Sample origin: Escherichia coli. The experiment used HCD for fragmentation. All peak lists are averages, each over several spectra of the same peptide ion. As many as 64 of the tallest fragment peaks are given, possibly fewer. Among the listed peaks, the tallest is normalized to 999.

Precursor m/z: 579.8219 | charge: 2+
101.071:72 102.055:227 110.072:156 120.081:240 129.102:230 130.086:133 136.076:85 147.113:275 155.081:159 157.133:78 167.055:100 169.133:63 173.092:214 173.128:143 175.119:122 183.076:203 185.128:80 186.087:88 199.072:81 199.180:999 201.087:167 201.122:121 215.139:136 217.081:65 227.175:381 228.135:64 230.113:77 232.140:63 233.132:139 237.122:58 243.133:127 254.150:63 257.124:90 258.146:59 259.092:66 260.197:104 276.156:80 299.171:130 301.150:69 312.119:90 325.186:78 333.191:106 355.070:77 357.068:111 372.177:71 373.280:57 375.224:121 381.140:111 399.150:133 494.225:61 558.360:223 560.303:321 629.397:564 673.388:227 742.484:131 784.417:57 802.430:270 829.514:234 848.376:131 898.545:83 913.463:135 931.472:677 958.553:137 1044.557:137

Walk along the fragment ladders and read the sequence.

Precursor (2+) at m/z 579.8219: neutral mass 1157.629 Da.

From the C-terminus, the y series, with water plus one proton (19.018) as its origin:
y1 147.113: +128.095 = K
y2 260.197: +113.084 = L/I
y3 373.280: +113.083 = L/I
y5 558.360: +185.080 = possibly A + N, or G + Q (order not shown)
y6 629.397: +71.037 = A
y7 742.484: +113.087 = L/I
y8 829.514: +87.030 = S
y9 958.553: +129.039 = E
Step from the last y ion to MH+: 200.08 = possibly A + E (order not shown)

The steps fix <gap 200.08>ESLA<gap 185.080>LLK, where a mass stands for residues that they leave open. Any L could be I.

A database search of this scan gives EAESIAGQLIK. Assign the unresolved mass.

EA weighs 200.080, for the gap of 200.08.
GQ weighs 185.080, for the gap of 185.080.
The whole peptide comes to 1157.629 Da, against 1157.629 measured.

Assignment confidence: firm
Assignments:
  147.113 y1
  260.197 y2
  373.280 y3
  558.360 y5
  629.397 y6
  742.484 y7
  829.514 y8
  958.553 y9
  201.087 b2
  129.102 y1-18
  130.086 y1-17
  183.076 b2-18
  312.119 b3-18
  399.150 b4-18
  102.055 a1
  173.092 a2
  257.124 internal AGQ
  299.171 internal GQL
  101.071 imm. Q